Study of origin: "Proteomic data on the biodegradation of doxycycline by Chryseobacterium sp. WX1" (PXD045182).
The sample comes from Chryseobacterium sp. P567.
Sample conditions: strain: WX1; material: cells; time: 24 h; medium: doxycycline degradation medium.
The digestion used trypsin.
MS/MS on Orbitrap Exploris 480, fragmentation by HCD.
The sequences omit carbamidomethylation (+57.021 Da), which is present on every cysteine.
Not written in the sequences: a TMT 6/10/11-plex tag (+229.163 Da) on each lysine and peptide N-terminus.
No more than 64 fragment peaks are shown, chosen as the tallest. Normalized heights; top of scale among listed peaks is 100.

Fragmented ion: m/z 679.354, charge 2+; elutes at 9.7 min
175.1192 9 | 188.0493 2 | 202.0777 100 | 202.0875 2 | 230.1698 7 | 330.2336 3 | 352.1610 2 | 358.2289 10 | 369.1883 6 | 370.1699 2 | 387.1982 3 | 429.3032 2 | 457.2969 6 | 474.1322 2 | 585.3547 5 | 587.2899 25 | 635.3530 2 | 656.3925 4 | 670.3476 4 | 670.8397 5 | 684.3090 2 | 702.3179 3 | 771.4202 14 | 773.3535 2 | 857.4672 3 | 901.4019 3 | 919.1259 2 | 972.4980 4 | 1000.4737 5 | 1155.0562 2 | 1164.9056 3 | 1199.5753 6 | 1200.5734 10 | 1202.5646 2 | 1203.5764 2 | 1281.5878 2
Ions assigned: {"y1": 175.12, "cleaved tag": 230.17, "a1": 330.23, "b1": 358.23, "y3-NH3": 369.19, "a2": 429.30, "b2": 457.30, "b3": 585.35, "y5": 587.29, "b4": 656.39, "parent-H2O^2": 670.35, "parent-NH3^2": 670.84, "y6-H2O": 684.31, "y6": 702.32, "b5": 771.42, "y7": 773.35, "b7": 972.50, "y9": 1000.47}
Sequence: QVQAN[Deamidated]SNPNR - 98%
Elemental formula: C52[13C]4H93N18[15N]O20 | Bond coverage: 7 of 9